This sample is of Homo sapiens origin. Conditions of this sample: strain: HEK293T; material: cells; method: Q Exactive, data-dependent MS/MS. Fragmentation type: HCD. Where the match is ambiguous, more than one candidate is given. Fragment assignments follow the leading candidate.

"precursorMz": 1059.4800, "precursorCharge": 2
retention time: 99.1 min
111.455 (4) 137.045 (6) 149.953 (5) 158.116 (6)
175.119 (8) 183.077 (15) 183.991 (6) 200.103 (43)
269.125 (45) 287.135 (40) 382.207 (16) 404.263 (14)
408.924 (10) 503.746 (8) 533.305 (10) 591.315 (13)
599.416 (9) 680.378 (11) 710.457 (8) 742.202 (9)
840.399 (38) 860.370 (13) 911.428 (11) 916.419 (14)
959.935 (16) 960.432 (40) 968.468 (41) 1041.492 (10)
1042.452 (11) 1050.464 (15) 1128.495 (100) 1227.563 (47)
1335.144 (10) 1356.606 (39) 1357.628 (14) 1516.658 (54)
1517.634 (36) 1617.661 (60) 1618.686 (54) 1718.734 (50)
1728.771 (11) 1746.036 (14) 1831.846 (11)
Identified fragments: 404.26 (y3), 533.31 (y4), 680.38 (y5), 840.40 (y6), 911.43 (y7), 968.47 (y8), 1128.50 (y9), 1227.56 (y10), 1356.61 (y11), 1516.66 (y12), 1617.66 (y13), 1718.73 (y14), 1831.85 (y15), 916.42 (y15++), 959.94 (y16++), 200.10 (b2), 287.14 (b3), 183.08 (b2-NH3), 269.13 (b3-H2O), 382.21 (b4-H2O), 1050.46 (precursor-H2O++)
Proposed sequence: AQSLTTC[Carbamidomethyl]EVC[Carbamidomethyl]GAC[Carbamidomethyl]FETRK
Reliability: high
Lower-ranked matches: nothing close
Calculated monoisotopic mass: 2116.9340 Da
Matched intensity: 70%
Cleavages seen: 14 of 17
Protein: Protein Wiz (WIZ, O95785)
Location: 866-883
Species: Homo sapiens
Neutral mass: 2116.945 Da
Order taken from the database: A1-Q2, T16-K18